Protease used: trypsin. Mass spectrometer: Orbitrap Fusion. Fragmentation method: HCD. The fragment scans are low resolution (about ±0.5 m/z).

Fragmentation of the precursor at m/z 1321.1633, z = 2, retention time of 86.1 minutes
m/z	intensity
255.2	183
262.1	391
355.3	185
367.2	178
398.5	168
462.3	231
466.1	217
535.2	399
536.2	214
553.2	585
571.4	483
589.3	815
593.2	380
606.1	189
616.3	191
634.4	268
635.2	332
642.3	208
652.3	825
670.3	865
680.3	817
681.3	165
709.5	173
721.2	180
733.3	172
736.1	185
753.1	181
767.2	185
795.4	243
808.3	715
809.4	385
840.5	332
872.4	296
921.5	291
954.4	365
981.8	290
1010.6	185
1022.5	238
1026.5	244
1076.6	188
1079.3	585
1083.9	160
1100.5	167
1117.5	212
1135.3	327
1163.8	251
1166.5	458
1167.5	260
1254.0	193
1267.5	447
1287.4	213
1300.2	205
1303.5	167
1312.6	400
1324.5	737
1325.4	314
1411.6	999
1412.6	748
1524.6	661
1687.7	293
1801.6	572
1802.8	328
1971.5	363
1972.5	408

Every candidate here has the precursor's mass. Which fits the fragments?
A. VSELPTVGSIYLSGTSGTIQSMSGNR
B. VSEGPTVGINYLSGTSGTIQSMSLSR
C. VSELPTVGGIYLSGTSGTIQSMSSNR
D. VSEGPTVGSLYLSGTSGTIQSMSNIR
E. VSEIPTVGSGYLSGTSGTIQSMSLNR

Final answer: B, VSEGPTVGINYLSGTSGTIQSMSLSR. Matched fragment ions of the b and y series: 1 for A, 23 for B, 8 for C, 5 for D and 1 for E.

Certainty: secure, 99%
Peak labels: 1411.6 -> y14; 670.3 -> b7; 652.3 -> b7-H2O; 680.3 -> y6; 1412.6 -> y14 iso1; 1324.5 -> y13; 808.3 -> y7; 1524.6 -> y15; 553.2 -> b6-H2O; 1079.3 -> y10; 1801.6 -> y17; 571.4 -> b6; 1166.5 -> y11; 1267.5 -> y12; 262.1 -> y2; 809.4 -> y7 iso1; 593.2 -> y5; 954.4 -> b10; 840.5 -> b9; 1802.8 -> y17 iso1; 1135.3 -> y22++; 1325.4 -> y13 iso1; 1687.7 -> y16; 921.5 -> y8; 1167.5 -> y11 iso1; 1163.8 -> y23++; 1022.5 -> y9; 462.3 -> y4; 1117.5 -> b11; 642.3 -> a7; 1100.5 -> b11-NH3; 681.3 -> y6 iso1